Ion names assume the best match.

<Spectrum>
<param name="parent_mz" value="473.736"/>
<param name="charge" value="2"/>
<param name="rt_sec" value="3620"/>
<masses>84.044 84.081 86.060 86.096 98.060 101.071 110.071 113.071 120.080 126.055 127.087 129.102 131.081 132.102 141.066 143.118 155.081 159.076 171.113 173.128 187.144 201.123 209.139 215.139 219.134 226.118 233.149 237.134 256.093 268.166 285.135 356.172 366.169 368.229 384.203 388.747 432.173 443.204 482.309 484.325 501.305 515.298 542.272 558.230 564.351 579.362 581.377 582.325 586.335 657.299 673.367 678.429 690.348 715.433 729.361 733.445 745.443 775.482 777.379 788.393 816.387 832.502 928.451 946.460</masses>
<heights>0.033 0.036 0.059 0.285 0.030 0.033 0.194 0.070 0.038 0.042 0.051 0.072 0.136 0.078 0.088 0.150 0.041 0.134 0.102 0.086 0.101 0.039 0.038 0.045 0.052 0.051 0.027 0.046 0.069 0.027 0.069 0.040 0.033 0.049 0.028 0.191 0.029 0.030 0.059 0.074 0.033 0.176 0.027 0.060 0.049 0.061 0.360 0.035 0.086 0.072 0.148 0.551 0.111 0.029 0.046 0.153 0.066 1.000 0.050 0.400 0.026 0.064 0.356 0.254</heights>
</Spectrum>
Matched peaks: 86.096 -> imm. L/I, 110.071 -> imm. H, 120.080 -> imm. F, 131.081 -> a2, 132.102 -> y1, 141.066 -> b2-H2O, 159.076 -> b2, 256.093 -> b3-H2O, 356.172 -> int. AFH, 368.229 -> y3, 384.203 -> int. FHV, 432.173 -> b5, 443.204 -> int. SAFH, 515.298 -> y4, 586.335 -> y5, 673.367 -> y6, 788.393 -> y7, 946.460 -> precursor
Call: GTDSAFHVL (very high, 99%)
Theoretical neutral mass: 945.4556 Da
Backbone bonds with an ion: 6 of 8
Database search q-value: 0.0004
Protein match: Protein numb homolog (NUMB, P49757)
Location: 368-376
Stretches of unproven order: G1-T2, H7-V8

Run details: The sample is from Homo sapiens. Sample conditions: run type: fraction series; strain: SK-N-MC expressing HLA-A*02:01; material: cells; health: Ewing sarcoma; treatment: untreated; extract: HLA class I peptides (bb7.2 immunoprecipitation); fraction: 2. The experiment did not involve protease digestion of the sample. Analysis was carried out on Orbitrap Fusion.